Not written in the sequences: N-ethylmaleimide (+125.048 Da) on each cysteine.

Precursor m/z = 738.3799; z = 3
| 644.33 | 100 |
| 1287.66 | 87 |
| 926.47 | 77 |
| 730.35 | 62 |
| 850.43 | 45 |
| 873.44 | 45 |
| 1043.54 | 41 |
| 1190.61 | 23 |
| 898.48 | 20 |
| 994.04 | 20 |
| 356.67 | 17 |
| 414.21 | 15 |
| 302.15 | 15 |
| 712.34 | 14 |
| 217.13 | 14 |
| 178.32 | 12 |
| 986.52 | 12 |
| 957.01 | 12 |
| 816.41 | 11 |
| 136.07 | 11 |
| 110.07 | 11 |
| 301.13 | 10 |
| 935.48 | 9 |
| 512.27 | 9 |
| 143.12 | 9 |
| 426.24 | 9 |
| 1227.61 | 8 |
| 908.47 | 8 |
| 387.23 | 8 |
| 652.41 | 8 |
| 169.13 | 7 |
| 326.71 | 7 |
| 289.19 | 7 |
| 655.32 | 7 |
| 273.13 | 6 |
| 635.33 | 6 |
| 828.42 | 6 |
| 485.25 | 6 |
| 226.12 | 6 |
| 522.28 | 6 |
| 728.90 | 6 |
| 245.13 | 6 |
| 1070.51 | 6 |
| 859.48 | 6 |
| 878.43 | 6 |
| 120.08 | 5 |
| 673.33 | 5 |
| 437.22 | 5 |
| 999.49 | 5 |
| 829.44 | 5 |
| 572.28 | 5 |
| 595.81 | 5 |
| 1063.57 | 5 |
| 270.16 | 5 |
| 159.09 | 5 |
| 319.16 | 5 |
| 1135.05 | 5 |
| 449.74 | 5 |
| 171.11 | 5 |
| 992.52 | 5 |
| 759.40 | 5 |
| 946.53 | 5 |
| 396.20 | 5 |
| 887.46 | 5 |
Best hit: HYLASTGPVPFGIGGWFHAAK (near certain, 99%)
Monoisotopic mass: 2212.1218 Da | Bonds covered: 15 of 20 | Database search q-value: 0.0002
Assignments: imm(H) at 110.07; imm(F) at 120.08; imm(Y) at 136.07; internal-GI-CO at 143.12; imm(W) at 159.09; internal-GI at 171.11; internal-PF-CO at 217.13; internal-PF at 245.13; a2 at 273.13; y3 at 289.19; b2 at 301.13; internal-PFG at 302.15; b7-H2O++ at 356.67; b3-H2O at 396.20; b3 at 414.21; y4 at 426.24; y8++ at 437.22; b4 at 485.25; b10++ at 512.27; y10++ at 522.28; b5 at 572.28; y11++ at 595.81; y12++ at 644.33; b6-H2O at 655.32; b6 at 673.33; b7-H2O at 712.34; b7 at 730.35; y6 at 759.40; y7 at 816.41; y8 at 873.44; a9 at 898.48; b9-H2O at 908.47; b9 at 926.47; y19++ at 957.01; y9 at 986.52; y10 at 1043.54; y11 at 1190.61; b12 at 1227.61; y12 at 1287.66

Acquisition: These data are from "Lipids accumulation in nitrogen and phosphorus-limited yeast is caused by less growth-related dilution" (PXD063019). Species listed for the study: Yarrowia lipolytica and Rhodotorula toruloides. Sample details: strain: IFO0880; material: cells; method: label-free data-dependent acquisition, Orbitrap Fusion Lumos. Proteins were subjected to digestion with trypsin. The peptide ions were fragmented by HCD.